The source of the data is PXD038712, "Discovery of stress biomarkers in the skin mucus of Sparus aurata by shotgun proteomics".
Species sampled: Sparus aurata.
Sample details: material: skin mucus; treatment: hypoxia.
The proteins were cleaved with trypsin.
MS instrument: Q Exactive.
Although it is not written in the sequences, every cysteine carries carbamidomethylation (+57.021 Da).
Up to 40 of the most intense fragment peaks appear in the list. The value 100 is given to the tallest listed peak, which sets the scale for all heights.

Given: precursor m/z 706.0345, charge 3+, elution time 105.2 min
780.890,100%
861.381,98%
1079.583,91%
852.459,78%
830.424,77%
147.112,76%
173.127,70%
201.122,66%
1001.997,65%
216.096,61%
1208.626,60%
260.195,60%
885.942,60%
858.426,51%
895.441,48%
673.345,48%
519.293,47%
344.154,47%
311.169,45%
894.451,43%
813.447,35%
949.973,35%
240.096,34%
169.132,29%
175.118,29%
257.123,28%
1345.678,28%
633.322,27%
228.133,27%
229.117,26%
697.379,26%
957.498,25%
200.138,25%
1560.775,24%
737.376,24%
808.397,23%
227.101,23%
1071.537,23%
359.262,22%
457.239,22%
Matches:
#1 ISQQVSGAHEGGIFSVCVLK | near certain, 99%
PTMs: only the fixed ones
Mass error: +1.6 ppm
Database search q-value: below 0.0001
Source protein: EMAP like 2 (EML2, A0A671WED7)
Position in protein: 435-454
Precursor neutral mass: 2115.082 Da
Marked peaks: 147.112 y1, 173.127 a2, 200.138 QV-CO internal, 201.122 b2, 216.096 SQ internal, 228.133 QV internal, 257.123 QQ internal, 260.195 y2, 311.169 b3-H2O, 344.154 SQQ internal, 359.262 y3, 457.239 b4, 519.293 y4, 673.345 y12^2, 737.376 y14^2, 780.890 y15^2, 830.424 y16^2, 852.459 y7, 885.942 y17-NH3^2, 894.451 y17^2, 949.973 y18-NH3^2, 1001.997 y19^2, 1079.583 y10, 1208.626 y11, 1345.678 y12, 1560.775 y15